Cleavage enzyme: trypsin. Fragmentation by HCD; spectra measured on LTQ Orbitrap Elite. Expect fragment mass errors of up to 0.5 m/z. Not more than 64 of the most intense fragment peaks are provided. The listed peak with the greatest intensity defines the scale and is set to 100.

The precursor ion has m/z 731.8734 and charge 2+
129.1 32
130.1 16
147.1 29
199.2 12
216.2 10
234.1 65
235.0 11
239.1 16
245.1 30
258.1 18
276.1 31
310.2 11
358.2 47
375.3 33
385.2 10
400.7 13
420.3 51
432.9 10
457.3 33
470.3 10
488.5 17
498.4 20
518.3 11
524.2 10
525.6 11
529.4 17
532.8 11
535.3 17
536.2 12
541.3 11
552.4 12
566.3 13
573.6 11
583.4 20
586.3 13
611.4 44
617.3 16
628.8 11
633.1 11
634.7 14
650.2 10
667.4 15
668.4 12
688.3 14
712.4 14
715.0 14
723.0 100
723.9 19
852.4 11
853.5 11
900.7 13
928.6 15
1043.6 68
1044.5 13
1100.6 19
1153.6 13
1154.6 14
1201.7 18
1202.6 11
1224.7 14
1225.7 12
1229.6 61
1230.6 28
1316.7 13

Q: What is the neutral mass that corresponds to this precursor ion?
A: 1461.732 Da, the result of (m/z minus 1.00728) times 2.

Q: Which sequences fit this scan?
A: REVIITSEDGESK (99%)

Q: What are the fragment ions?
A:
147.1  y_1
234.1  y_2
420.3  y_4
535.3  y_5
852.4  y_8
385.2  b_3
498.4  b_4
611.4  b_5
712.4  b_6
928.6  b_8
1043.6  b_9
1100.6  b_10
1229.6  b_11
1316.7  b_12
216.2  y_2-H2O
129.1  a_1
258.1  a_2
470.3  a_4
583.4  a_5
1201.7  a_11
723.0  precursor-H2O(2+)
1044.5  b_9 isotope
1230.6  b_11 isotope

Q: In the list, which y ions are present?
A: y1, y2, y4, y5 and y8.

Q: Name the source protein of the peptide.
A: DNA-directed RNA polymerase subunit beta' (rpoC, B8I5N3, Ruminiclostridium cellulolyticum), residues 967 to 979.